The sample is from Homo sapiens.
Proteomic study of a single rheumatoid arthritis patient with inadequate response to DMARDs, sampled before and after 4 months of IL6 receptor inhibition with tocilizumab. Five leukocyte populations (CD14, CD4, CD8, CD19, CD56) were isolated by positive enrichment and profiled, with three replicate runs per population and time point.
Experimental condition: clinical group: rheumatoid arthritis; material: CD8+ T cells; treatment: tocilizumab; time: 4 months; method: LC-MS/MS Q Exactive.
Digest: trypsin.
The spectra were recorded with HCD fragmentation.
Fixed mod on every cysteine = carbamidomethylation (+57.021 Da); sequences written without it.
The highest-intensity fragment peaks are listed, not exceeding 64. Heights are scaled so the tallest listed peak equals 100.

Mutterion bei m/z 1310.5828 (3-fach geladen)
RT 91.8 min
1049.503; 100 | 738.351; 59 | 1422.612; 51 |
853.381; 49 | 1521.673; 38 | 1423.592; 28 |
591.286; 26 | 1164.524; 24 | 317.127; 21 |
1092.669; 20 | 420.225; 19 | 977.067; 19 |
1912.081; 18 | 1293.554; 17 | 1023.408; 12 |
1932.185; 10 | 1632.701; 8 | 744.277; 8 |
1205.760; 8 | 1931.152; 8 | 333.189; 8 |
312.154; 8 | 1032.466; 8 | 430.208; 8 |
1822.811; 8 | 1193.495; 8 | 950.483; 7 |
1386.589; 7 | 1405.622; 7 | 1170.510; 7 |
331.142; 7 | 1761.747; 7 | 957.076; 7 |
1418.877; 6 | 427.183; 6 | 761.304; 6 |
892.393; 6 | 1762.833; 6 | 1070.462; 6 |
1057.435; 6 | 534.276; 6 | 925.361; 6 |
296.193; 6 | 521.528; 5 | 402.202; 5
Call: VCGLCGNFDGIQNNDLTSSNLQVEEDPVDFGNSWK picked at isotope +1
Chance of being right: 0.80
Measured neutral mass: 3928.727 Da (M+1 peak)
Interpreted peaks:
| m/z | ion |
|---|---|
| 312.154 | int(DPV) |
| 317.127 | b3 |
| 331.142 | int(CGL) |
| 333.189 | y2 |
| 420.225 | y3 |
| 427.183 | int(DPVD) |
| 430.208 | b4 |
| 534.276 | y4 |
| 591.286 | y5 |
| 738.351 | y6 |
| 744.277 | b7-NH3 |
| 761.304 | b7 |
| 853.381 | y7 |
| 1023.408 | b9 |
| 1032.466 | y9-NH3 |
| 1049.503 | y9 |
| 1164.524 | y10 |
| 1193.495 | b11 |
| 1293.554 | y11 |
| 1422.612 | y12 |
| 1521.673 | y13 |
| 1632.701 | y14-NH3 |
| 1762.833 | y15 |